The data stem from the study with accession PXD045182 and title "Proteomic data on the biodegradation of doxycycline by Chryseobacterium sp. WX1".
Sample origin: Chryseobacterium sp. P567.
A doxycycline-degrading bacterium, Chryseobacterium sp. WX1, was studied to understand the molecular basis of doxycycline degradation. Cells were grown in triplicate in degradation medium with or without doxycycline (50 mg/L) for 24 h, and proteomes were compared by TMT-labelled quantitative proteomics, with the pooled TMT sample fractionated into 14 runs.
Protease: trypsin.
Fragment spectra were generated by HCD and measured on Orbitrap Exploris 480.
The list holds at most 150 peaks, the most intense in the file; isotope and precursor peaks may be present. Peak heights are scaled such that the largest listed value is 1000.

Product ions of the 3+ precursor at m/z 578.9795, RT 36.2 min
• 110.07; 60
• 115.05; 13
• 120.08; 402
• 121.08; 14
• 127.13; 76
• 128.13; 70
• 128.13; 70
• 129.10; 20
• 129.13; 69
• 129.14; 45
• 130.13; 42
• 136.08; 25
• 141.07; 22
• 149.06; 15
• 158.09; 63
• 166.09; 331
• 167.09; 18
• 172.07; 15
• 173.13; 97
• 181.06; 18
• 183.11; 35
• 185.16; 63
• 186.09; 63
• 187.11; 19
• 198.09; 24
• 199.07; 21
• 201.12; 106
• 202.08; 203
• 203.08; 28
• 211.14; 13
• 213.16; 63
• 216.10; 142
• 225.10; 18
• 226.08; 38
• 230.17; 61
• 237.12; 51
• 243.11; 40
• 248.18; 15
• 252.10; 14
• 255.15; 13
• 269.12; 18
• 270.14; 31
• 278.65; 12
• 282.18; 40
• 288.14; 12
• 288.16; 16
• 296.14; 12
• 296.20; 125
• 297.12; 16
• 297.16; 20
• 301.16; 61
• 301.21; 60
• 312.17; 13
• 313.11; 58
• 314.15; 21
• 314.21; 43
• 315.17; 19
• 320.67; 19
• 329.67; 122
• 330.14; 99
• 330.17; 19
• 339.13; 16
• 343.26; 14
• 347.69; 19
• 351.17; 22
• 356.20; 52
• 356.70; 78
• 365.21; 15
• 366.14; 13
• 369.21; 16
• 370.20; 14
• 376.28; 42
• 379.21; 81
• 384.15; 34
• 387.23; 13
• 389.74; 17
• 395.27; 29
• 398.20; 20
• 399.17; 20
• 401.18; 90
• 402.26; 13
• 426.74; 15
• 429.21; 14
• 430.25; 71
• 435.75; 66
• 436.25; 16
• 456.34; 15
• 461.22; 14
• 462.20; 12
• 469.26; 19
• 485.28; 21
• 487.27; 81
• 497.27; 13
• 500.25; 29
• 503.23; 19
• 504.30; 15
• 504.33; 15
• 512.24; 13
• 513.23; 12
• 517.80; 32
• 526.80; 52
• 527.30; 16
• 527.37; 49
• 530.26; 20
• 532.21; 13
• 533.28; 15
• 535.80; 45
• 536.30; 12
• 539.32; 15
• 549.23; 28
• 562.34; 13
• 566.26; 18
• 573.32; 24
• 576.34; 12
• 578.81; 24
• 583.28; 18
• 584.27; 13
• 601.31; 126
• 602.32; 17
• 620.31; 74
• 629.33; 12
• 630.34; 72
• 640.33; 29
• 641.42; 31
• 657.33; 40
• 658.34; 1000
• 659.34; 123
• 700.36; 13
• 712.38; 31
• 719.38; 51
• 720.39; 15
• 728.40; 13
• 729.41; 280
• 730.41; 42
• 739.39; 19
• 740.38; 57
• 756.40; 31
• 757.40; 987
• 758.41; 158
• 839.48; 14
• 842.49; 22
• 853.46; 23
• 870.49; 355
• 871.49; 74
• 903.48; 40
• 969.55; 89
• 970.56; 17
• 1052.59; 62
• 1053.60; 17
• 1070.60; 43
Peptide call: [+229.1629]-AEGNGVIVTVSQNAF
Estimated probability: 99%
Theoretical neutral mass: 1733.9151 Da
Mass error: +0.9 ppm
Matched intensity: 73%
Backbone bonds with an ion: 13 of 14
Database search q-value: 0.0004
Order not shown by the fragments: S11-Q12
Ions assigned: Imm-F 120.08 | Imm-F isotope 121.08 | tag reporter 127.13 | tag reporter 128.13 | tag reporter 128.13 | tag reporter 129.13 | tag reporter 129.14 | tag reporter 130.13 | internal-NA-CO 158.09 | y1 166.09 | y1 isotope 167.09 | internal-GN 172.07 | internal-VT-CO 173.13 | internal-VT-H2O 183.11 | internal-VI-CO 185.16 | internal-NA 186.09 | internal-VS 187.11 | internal-SQ-H2O 198.09 | internal-VT 201.12 | internal-VI 213.16 | internal-SQ 216.10 | whole tag 230.17 | y2 237.12 | internal-QN 243.11 | internal-TVS-H2O 270.14 | internal-TVS 288.16 | internal-IVT-H2O 296.20 | internal-VSQ-H2O 297.16 | b1 301.21 | internal-QNA 314.15 | internal-IVT 314.21 | internal-VSQ 315.17 | internal-SQN 330.14 | y3 351.17 | internal-VTVS 387.23 | internal-SQNA 401.18 | a2 402.26 | internal-VSQN 429.21 | b2 430.25 | y4-H2O 461.22 | y4-NH3 462.20 | b3-H2O 469.26 | b3 487.27 | y5-NH3 549.23 | y5 566.26 | a4 573.32 | b4 601.31 | b4 isotope 602.32 | a5 630.34 | b5-H2O 640.33 | b5 658.34 | b5 isotope 659.34 | a6 729.41 | a6 isotope 730.41 | b6-H2O 739.39 | b6-NH3 740.38 | b6 757.40 | b6 isotope 758.41 | a7 842.49 | b7-NH3 853.46 | b7 870.49 | b7 isotope 871.49 | b8 969.55 | b8 isotope 970.56 | b9-H2O 1052.59 | b9-H2O isotope 1053.60 | b9 1070.60